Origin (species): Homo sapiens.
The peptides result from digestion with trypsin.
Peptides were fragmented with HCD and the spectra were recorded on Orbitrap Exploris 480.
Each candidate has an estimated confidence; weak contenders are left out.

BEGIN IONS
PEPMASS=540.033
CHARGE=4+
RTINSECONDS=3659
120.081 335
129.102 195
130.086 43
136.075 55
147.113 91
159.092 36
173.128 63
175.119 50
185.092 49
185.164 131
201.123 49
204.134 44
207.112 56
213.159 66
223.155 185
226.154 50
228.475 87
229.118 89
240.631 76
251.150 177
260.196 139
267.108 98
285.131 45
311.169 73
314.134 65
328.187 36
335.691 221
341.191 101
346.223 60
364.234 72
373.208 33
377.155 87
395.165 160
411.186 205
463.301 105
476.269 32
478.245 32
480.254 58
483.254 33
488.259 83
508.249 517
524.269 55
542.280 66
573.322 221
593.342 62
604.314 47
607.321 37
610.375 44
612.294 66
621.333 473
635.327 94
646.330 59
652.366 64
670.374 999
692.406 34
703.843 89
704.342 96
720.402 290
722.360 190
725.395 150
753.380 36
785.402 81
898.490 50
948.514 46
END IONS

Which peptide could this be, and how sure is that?
HILVFDPKQEEVSFFHGK, probability 0.99

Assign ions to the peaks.
120.08 [Imm-F], 129.10 [y_1-H2O+], 130.09 [y_1-NH3+], 147.11 [y_1+], 204.13 [y_2+], 223.16 [a_2+], 251.15 [b_2+], 341.19 [y_3+], 346.22 [b_3-H2O+], 364.23 [b_3+], 463.30 [b_4+], 478.25 [y_12+++], 483.25 [int(PKQE)], 488.26 [y_4+], 610.38 [b_5+], 612.29 [int(PKQEE)], 635.33 [y_5+], 704.34 [y_6-H2O+], 722.36 [y_6+], 725.40 [b_6+], 753.38 [b_13-NH3++]
Likely also present: HEQILVLDPPTDLK, 3+, precursor 539.97. Ions: 260.20 [y_2+], 267.11 [b_2+], 395.17 [b_3+], 476.27 [y_4+], 508.25 [b_4+], 573.32 [y_5+], 621.33 [b_5+], 670.37 [y_6+], 720.40 [b_6+], 785.40 [y_7+], 898.49 [y_8+], 948.51 [b_8+]